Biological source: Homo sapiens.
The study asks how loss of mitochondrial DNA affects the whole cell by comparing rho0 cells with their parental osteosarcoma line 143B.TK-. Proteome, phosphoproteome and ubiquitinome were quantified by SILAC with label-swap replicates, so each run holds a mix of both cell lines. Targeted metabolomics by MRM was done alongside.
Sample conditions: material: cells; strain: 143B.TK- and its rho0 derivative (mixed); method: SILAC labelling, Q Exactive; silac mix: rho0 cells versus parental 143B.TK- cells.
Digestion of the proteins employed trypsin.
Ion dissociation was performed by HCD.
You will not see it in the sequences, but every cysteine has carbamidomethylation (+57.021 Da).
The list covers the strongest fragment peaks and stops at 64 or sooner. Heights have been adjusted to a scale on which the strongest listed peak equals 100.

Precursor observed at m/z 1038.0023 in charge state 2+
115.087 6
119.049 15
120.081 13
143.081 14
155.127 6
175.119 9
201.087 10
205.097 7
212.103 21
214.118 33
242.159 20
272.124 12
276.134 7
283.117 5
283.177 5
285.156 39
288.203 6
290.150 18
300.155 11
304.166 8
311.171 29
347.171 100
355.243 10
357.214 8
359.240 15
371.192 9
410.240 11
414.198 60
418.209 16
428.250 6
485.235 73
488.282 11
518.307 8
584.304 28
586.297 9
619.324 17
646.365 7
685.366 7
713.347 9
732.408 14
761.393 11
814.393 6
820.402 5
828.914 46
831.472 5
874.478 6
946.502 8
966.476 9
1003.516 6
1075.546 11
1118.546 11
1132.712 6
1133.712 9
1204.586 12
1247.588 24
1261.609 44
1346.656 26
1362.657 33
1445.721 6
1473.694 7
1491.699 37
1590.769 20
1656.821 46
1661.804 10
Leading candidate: (carb)-AVAEAVETGEEDVIMEALR
Reliability: 0.99
Next best: none close
PTMs: carbamylation on the N-terminus | Calculated mass: 2073.9889 Da | Matched intensity: 49% | Cleavages seen: 17 of 18 | Protein match: Chaperone Ric-8A (RIC8A, Q9NPQ8) | Position in protein: 5-23 | Measured neutral mass: 2073.990 Da
Peak annotations: y1 = 175.12; internal-AE = 201.09; b2 = 214.12; internal-AEA = 272.12; b3 = 285.16; y2 = 288.20; internal-VAE = 300.16; y3 = 359.24; internal-VAEA = 371.19; b4 = 414.20; b5 = 485.24; y4 = 488.28; b6 = 584.30; y5 = 619.32; b7 = 713.35; y6 = 732.41; b8 = 814.39; y7 = 831.47; y8 = 946.50; y9 = 1075.55; y10 = 1204.59; y11 = 1261.61; y12 = 1362.66; y13-H2O = 1473.69; y13 = 1491.70; y14 = 1590.77; y15 = 1661.80